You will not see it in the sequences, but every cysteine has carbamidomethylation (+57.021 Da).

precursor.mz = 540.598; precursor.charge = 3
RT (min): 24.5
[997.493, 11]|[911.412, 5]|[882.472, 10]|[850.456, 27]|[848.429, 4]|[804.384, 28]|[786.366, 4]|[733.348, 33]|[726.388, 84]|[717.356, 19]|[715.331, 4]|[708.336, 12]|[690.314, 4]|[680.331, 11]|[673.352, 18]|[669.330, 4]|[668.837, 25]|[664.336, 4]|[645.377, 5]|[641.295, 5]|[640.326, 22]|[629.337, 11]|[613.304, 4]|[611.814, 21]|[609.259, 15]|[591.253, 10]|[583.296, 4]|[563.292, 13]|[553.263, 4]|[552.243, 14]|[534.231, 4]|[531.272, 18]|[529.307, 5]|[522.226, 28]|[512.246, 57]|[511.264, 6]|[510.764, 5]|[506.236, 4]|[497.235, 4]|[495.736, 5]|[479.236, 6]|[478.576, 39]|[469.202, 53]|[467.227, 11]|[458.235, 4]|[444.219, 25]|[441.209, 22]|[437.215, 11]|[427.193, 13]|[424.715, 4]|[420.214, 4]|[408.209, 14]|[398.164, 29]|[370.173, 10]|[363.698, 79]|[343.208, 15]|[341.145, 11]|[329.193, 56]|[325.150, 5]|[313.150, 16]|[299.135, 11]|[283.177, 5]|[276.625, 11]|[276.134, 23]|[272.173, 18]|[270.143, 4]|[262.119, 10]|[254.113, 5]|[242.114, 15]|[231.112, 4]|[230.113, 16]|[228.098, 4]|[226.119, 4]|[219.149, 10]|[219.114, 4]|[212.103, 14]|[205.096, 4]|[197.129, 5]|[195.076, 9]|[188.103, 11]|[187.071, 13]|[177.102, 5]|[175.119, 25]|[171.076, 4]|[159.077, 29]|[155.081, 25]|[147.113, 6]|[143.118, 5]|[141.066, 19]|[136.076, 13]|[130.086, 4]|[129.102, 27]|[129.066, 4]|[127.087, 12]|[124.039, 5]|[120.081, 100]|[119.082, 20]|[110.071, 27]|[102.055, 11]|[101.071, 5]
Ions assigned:
175.119 y1 +R
272.173 y2 +P
329.193 y3 +G
444.219 y4 +D
629.337 y6 +GK
726.388 y7 +P
363.698 y7^2+
882.472 y9 +GV
997.493 y10 +D
563.292 y12^2+ +GA
611.814 y13^2+ +P
640.326 y14^2+ +G
668.837 y15^2+ +G
717.356 y16^2+ +P
478.576 y16^3+
187.071 b2 +GE
341.145 b4 +PG
398.164 b5 +G
552.243 b7 +PG
427.193 y4-NH3
534.231 b7-H2O
159.077 a2
313.150 a4
370.173 a5
212.103 int PGG
226.119 int PGA
283.177 int PGK
437.215 int PGGPGA
497.235 int PGADGV
102.055 imm(E)
Ranked matches:
#1 GEPGGPGADGVPGKDGPR	near certain, 99%
Modified residues: none
Formula: C67H106N22O25
Monoisotopic mass: 1618.7699 Da
Cleavages seen: 14 of 17
Protein match: Collagen alpha-1(III) chain (COL3A1, P02461)
Position in protein: 744-761
Species: Homo sapiens
Neutral mass: 1618.772 Da
Order not shown by the fragments: G1-E2, G10-V11, G13-K14

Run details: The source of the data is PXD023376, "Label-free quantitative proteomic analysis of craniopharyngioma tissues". Material from Homo sapiens was analysed. Experimental condition: material: tumor tissue; clinical group: papillary craniopharyngioma. For digestion, trypsin was used. Run on Q Exactive Plus, fragmented with HCD.